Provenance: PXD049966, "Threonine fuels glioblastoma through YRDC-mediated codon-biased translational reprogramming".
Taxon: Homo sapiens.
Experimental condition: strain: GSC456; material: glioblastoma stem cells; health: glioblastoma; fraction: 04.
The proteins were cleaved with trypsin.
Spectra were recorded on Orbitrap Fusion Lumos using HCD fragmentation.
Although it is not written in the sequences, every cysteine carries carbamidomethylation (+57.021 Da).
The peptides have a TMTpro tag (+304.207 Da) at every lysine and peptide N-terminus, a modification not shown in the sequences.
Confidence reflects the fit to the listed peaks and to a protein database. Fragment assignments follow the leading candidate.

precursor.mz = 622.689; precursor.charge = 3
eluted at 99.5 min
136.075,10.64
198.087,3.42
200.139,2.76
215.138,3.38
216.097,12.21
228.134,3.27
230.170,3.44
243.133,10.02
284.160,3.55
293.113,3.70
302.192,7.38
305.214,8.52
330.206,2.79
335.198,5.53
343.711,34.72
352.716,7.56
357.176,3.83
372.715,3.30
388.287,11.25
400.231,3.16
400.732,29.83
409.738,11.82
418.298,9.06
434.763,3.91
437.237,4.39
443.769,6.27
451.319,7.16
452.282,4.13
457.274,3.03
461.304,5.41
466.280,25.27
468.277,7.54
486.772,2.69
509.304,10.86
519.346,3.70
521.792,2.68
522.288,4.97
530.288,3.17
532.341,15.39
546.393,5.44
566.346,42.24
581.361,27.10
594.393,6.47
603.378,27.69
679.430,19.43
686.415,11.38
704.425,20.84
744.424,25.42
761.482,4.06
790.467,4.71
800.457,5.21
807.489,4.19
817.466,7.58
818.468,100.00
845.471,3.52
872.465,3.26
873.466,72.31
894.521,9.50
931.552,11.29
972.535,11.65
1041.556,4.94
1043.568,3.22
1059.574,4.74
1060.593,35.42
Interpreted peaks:
136.075: imm(Y)
305.214: whole tag
468.277: b1+
566.346: y2+
581.361: b2+
679.430: y3+
744.424: b3+
761.482: int(SQLK)
790.467: y4-NH3+
807.489: y4+
845.471: a4+
873.466: b4+
894.521: y5+
972.535: b5+
1041.556: b6-H2O+
1059.574: b6+
Interpretation: YLYEVSQLKD
Conf.: 99%
PTMs: only the fixed ones
Calculated monoisotopic mass: 1865.0432 Da
Explained intensity: 34%
Backbone bonds with an ion: 8 of 9
Species: Homo sapiens
Precursor neutral mass: 1865.045 Da
Specificity: one end was not made by the enzyme